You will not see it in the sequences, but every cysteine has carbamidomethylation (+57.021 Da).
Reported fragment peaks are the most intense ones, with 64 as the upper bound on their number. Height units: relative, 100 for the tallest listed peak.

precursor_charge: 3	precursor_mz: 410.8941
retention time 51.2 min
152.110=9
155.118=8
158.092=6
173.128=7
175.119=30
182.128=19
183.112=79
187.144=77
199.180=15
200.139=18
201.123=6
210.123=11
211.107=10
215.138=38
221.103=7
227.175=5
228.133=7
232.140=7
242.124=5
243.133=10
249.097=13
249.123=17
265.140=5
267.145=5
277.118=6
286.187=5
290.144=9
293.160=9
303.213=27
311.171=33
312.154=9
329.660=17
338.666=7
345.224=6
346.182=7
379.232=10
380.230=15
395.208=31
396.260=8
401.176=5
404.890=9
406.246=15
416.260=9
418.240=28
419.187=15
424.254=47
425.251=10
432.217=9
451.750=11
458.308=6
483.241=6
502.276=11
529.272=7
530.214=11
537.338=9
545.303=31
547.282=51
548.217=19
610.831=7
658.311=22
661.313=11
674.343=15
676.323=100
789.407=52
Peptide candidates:
  QVTLIEEDRK (prob. 99%)
Error: -0.9 ppm
Share of listed intensity explained: 69%
Precursor neutral mass: 1229.660 Da
Order taken from the database: Q1-V2, R9-K10
Fragment ions: 152.110 (y2^2+), 173.128 (internal VT-CO), 183.112 (internal VT-H2O), 187.144 (internal TL-CO), 199.180 (internal LI-CO), 200.139 (a2), 201.123 (internal VT), 210.123 (b2-H2O), 211.107 (b2-NH3), 215.138 (internal TL), 227.175 (internal LI), 228.133 (b2), 243.133 (internal IE), 265.140 (y4-H2O^2+), 286.187 (y2-NH3), 303.213 (y2), 311.171 (b3-H2O), 312.154 (b3-NH3), 329.660 (y5-H2O^2+), 338.666 (y5^2+), 395.208 (y6^2+), 401.176 (internal EDR), 404.890 (precursor-H2O^3+), 418.240 (y3), 424.254 (b4-H2O), 451.750 (y7^2+), 502.276 (y8^2+), 529.272 (y4-H2O), 537.338 (b5-H2O), 547.282 (y4), 658.311 (y5-H2O), 676.323 (y5), 789.407 (y6)

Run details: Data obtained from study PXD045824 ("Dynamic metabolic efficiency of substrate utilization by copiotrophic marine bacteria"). The study covers Alteromonas macleodii and Ruegeria pomeroyi DSS-3. Conditions of this sample: strain: DSS-3; material: cells; medium: acetate. The protease used was trypsin. The measurements were made on Orbitrap Fusion.